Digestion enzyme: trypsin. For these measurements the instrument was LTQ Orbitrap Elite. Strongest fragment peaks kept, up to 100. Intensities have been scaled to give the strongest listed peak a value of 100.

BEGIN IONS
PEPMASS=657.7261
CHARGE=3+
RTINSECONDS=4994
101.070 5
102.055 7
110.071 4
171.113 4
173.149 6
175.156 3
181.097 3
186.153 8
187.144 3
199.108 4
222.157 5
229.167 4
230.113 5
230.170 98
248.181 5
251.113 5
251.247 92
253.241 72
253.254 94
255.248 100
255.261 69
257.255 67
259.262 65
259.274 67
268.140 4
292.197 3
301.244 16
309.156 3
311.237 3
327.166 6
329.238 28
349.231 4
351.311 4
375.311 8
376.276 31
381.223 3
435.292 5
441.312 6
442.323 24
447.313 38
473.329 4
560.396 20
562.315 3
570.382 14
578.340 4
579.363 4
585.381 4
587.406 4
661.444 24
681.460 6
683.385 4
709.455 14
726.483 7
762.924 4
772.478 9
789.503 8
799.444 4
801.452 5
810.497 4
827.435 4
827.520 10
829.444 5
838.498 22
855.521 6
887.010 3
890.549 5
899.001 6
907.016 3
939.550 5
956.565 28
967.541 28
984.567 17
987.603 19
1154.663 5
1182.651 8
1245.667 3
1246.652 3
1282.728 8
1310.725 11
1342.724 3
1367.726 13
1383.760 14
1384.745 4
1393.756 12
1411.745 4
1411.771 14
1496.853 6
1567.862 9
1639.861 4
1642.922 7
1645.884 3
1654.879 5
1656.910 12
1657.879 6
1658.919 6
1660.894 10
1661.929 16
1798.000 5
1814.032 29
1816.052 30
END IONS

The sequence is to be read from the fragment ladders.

Since the precursor at m/z 657.7261 has charge 3+, its neutral mass is 1970.156 Da.

From a start of water plus a proton (19.018), the y ions read from the C-terminal end:
y1 376.276: +357.258 = K(+229.16)
y2 447.313: +71.037 = A
y3 560.396: +113.083 = L/I
y4 661.444: +101.048 = T
y5 789.503: +128.059 = Q
y6 890.549: +101.046 = T
y7 987.603: +97.054 = P
y ion 1642.922: +655.319 = an unread stretch
Between the last y ion and the whole peptide (MH+): 328.24 = V with the terminal +229.16

b series | from N-terminus | start H+ (1.007):
b1 329.238: +328.231 = V with the terminal +229.16
b2 442.323: +113.085 = L/I
b3 570.382: +128.059 = Q
b4 726.483: +156.101 = R
b5 855.521: +129.038 = E
b6 984.567: +129.046 = E
b ion 1310.725: +326.158 = an unread stretch
b ion 1411.771: +101.046 = T
From the last b ion to the whole peptide (MH+, less water): 541.38 = an unread stretch

The matched peptide is [+229.1629]-VIQREEPTQTLAK[+229.1629], calculated mass 1970.157 Da. Caveat: nothing in these steps tells L from I.

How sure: secure
Peak assignments: 376.276 (y1), 447.313 (y2), 560.396 (y3), 661.444 (y4), 789.503 (y5), 890.549 (y6), 987.603 (y7), 1642.922 (y12), 329.238 (b1), 442.323 (b2), 570.382 (b3), 726.483 (b4), 855.521 (b5), 984.567 (b6), 1310.725 (b9), 1411.771 (b10), 772.478 (y5-NH3), 709.455 (b4-NH3), 838.498 (b5-NH3), 967.541 (b6-NH3), 1393.756 (b10-H2O), 301.244 (a1), 1282.728 (a9), 309.156 (internal PTQ-H2O), 327.166 (internal PTQ), 101.070 (Q immonium), 102.055 (E immonium), 230.170 (intact tag)